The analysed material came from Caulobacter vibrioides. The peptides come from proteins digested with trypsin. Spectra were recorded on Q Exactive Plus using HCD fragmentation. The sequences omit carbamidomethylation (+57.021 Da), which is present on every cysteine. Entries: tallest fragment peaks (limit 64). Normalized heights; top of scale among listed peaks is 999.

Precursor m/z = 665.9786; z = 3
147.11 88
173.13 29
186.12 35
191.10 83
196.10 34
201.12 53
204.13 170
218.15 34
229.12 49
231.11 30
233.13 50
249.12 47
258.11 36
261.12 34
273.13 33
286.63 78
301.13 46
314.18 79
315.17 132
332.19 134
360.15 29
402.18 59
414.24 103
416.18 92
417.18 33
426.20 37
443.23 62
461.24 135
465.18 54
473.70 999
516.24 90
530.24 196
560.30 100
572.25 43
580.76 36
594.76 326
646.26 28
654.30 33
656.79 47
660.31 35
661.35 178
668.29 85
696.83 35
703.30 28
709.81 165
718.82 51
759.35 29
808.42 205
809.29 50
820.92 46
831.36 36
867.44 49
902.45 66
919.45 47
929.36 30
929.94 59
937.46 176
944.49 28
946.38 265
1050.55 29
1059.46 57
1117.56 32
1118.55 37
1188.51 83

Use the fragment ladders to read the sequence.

The precursor appears at m/z 665.9786 with charge 3+; its neutral mass is 1994.914 Da.

y-ion series, C-terminus onward, starting at 19.018 (water plus a proton):
y1 147.11: +128.09 = K
y2 204.13: +57.02 = G
y3 332.19: +128.06 = Q
y4 461.24: +129.05 = E
y5 560.30: +99.06 = V
y6 661.35: +101.05 = T
y7 808.42: +147.07 = F
y8 937.46: +129.04 = E
y9 1050.55: +113.09 = L/I
From the last y ion to the whole peptide (MH+): 945.37 = a gap, not read here

b series, read from the N-terminus, starting from a proton (1.007):
b2 301.13: +300.12 = a gap that fits H + Y, or N + W (order open)
b4 572.25: +271.12 = a gap that fits D + R (order open)
b5 703.30: +131.05 = M
b6 831.36: +128.06 = Q
b7 946.38: +115.02 = D
b8 1059.46: +113.08 = L/I
b9 1188.51: +129.05 = E

Combined: <300.12><271.12>MQDLEFTVEQGK. These steps give only the mass of each gap. L = Leu or Ile.

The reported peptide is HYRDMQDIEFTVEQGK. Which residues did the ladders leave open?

HY weighs 300.122, for the gap of 300.12.
RD weighs 271.128, for the gap of 271.12.
Calculated mass 1994.916 Da; observed 1994.914 Da.

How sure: 99%
Peak annotations: 147.11 y1 | 173.13 TV-CO internal | 186.12 y2-H2O | 201.12 TV internal | 204.13 y2 | 229.12 b3²⁺ | 231.11 FT-H2O internal | 249.12 FT internal | 258.11 EQ internal | 273.13 a2 | 286.63 b4²⁺ | 301.13 b2 | 314.18 y3-H2O | 315.17 y3-NH3 | 332.19 y3 | 416.18 b6²⁺ | 443.23 y4-H2O | 461.24 y4 | 465.18 b7-NH3²⁺ | 473.70 b7²⁺ | 530.24 b8²⁺ | 560.30 y5 | 572.25 b4 | 594.76 b9²⁺ | 660.31 precursor-NH3³⁺ | 661.35 y6 | 668.29 b10²⁺ | 703.30 b5 | 709.81 b11-H2O²⁺ | 718.82 b11²⁺ | 759.35 b12-H2O²⁺ | 808.42 y7 | 831.36 b6 | 919.45 y8-H2O | 929.36 b7-NH3 | 929.94 y15²⁺ | 937.46 y8 | 946.38 b7 | 1050.55 y9 | 1059.46 b8 | 1188.51 b9